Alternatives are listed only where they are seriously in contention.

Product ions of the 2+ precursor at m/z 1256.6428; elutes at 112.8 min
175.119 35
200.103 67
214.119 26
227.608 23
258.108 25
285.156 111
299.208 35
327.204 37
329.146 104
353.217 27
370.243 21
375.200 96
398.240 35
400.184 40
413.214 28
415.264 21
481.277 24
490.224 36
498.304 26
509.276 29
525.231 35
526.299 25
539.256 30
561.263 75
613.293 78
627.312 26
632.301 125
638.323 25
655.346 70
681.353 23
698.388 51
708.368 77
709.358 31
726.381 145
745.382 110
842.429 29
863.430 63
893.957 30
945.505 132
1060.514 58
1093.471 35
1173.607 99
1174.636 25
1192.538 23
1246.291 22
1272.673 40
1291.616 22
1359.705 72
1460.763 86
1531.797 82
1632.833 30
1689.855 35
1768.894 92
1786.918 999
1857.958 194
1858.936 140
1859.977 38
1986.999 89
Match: IGGVAQEAPGTATSVLDTVLAADAER
Estimated confidence: 99%
Mods: none; Monoisotopic mass: 2511.2817 Da; Precursor error: -4.2 ppm; Explained intensity: 85%; Bond coverage: 20 of 25; From protein: ABC transporter related protein (Pden_1747, A1B2V0); Protein positions: 66-91; Taxon: Paracoccus denitrificans; Order not fixed by the main ion series: I1-V4, T18-V19, A24-E25
Peak assignments: 175.12 is y1, 375.20 is y3, 490.22 is y4, 561.26 is y5, 632.30 is y6, 745.38 is y7, 945.51 is y9, 1060.51 is y10, 1173.61 is y11, 1272.67 is y12, 1359.71 is y13, 1460.76 is y14, 1531.80 is y15, 1632.83 is y16, 1689.86 is y17, 1786.92 is y18, 893.96 is y18(2+), 1857.96 is y19, 1987.00 is y20, 327.20 is b4, 398.24 is b5, 526.30 is b6, 655.35 is b7, 726.38 is b8, 1768.89 is y18-18, 509.28 is b6-17, 638.32 is b7-17, 708.37 is b8-18, 709.36 is b8-17, 863.43 is b10-17, 299.21 is a4, 370.24 is a5, 498.30 is a6, 698.39 is a8, 200.10 is internal-AQ, 214.12 is internal-GGV, 258.11 is internal-QE, 285.16 is internal-GGVA, 329.15 is internal-AQE, 400.18 is internal-AQEA

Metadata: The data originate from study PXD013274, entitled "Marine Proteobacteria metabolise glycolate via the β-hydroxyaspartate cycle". Organism(s): Paracoccus denitrificans PD1222. Proteins were digested with trypsin. Data were collected on Q Exactive.